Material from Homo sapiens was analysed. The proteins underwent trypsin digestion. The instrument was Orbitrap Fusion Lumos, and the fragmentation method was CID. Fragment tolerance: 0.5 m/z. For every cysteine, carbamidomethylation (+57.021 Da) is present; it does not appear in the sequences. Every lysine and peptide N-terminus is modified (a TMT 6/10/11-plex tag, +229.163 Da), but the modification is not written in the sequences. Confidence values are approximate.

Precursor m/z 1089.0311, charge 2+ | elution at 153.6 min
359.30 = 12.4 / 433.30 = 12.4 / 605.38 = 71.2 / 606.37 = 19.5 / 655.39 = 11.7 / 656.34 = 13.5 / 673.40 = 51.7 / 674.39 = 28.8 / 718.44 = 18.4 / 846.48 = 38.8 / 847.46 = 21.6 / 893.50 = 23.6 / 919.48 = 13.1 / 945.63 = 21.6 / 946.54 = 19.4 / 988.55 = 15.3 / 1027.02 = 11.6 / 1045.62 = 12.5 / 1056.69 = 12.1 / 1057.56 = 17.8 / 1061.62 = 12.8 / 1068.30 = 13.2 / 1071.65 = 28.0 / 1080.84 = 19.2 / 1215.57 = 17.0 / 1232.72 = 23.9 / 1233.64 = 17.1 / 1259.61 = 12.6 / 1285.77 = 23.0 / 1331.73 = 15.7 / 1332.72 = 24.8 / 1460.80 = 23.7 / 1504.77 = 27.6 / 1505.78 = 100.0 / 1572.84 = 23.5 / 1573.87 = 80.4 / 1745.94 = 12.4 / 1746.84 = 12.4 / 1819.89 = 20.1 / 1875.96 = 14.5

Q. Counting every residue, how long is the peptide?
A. Peptide length = 16 residues.

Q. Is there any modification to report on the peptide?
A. No, there is none to report.

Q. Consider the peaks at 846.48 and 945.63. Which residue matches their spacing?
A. The peaks are 99.15 apart, matching valine (V) with residue mass 99.07.

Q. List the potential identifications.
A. EMDLQVQNAMDQLEQR
P(correct): 99%
Other contenders: none

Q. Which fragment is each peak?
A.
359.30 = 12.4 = b1 / 433.30 = 12.4 = unknown / 605.38 = 71.2 = b3 / 606.37 = 19.5 = b3 13C / 655.39 = 11.7 = y5-H2O / 656.34 = 13.5 = y5-NH3 / 673.40 = 51.7 = y5 / 674.39 = 28.8 = y5 13C / 718.44 = 18.4 = b4 / 846.48 = 38.8 = b5 / 847.46 = 21.6 = b5 13C / 893.50 = 23.6 = unknown / 919.48 = 13.1 = y7 / 945.63 = 21.6 = b6 / 946.54 = 19.4 = unknown / 988.55 = 15.3 = unknown / 1027.02 = 11.6 = unknown / 1045.62 = 12.5 = a7 / 1056.69 = 12.1 = b7-NH3 / 1057.56 = 17.8 = unknown / 1061.62 = 12.8 = unknown / 1068.30 = 13.2 = unknown / 1071.65 = 28.0 = unknown / 1080.84 = 19.2 = precursor-NH3 2+ / 1215.57 = 17.0 = y10-NH3 / 1232.72 = 23.9 = y10 / 1233.64 = 17.1 = y10 13C / 1259.61 = 12.6 = unknown / 1285.77 = 23.0 = unknown / 1331.73 = 15.7 = y11 / 1332.72 = 24.8 = unknown / 1460.80 = 23.7 = unknown / 1504.77 = 27.6 = b11 / 1505.78 = 100.0 = unknown / 1572.84 = 23.5 = y13 / 1573.87 = 80.4 = unknown / 1745.94 = 12.4 = b13 / 1746.84 = 12.4 = b13 13C / 1819.89 = 20.1 = unknown / 1875.96 = 14.5 = unknown

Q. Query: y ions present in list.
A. y5, y7, y10, y11 and y13.

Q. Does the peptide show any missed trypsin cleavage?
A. No site was missed.

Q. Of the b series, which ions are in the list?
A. b1, b3, b4, b5, b6, b11 and b13.

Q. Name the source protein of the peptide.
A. Inhibitor of growth protein 3 (ING3, Q9NXR8), residues 27 to 42.